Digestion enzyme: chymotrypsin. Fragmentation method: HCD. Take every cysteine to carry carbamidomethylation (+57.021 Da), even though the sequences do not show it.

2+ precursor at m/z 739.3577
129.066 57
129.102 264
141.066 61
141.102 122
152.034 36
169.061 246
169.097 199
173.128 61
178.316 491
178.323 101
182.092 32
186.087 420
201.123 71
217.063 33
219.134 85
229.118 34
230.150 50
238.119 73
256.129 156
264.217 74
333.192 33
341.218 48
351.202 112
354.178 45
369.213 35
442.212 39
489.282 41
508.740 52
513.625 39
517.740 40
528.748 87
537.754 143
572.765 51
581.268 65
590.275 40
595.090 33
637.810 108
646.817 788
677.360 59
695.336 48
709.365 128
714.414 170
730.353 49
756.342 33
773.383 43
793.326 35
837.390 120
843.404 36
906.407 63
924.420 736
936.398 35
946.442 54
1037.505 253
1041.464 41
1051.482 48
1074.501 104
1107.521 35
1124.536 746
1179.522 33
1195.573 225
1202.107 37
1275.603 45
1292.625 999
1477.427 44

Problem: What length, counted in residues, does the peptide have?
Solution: A total of 14 residues.

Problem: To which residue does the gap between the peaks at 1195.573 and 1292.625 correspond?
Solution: Gap: 97.052 | Match: proline (P) | Residue mass: 97.053

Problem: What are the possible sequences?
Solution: GQPASISCRSSQSL, almost certain, 99%

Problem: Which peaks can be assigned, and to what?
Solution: 1292.625: y12, 646.817: y12^2, 1124.536: y10, 924.420: y8, 186.087: b2, 1037.505: y9, 169.061: b2-17, 1195.573: y11, 169.097: PA internal, 256.129: PAS internal, 141.102: PA-28 internal, 837.390: y7, 637.810: y12-18^2, 219.134: y2, 238.119: PAS-18 internal, 201.123: y2-18, 906.407: y8-18, 677.360: y6, 730.353: parent-18^2, 354.178: b4, 1275.603: y12-17, 369.213: PASI internal

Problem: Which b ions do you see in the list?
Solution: b2 and b4.

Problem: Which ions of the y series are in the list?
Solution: y2, y6, y7, y8, y9, y10, y11 and y12.

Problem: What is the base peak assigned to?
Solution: The annotation at m/z 1292.625 is y12, which stands for the last 12 residues (PASISCRSSQSL), charge 1+.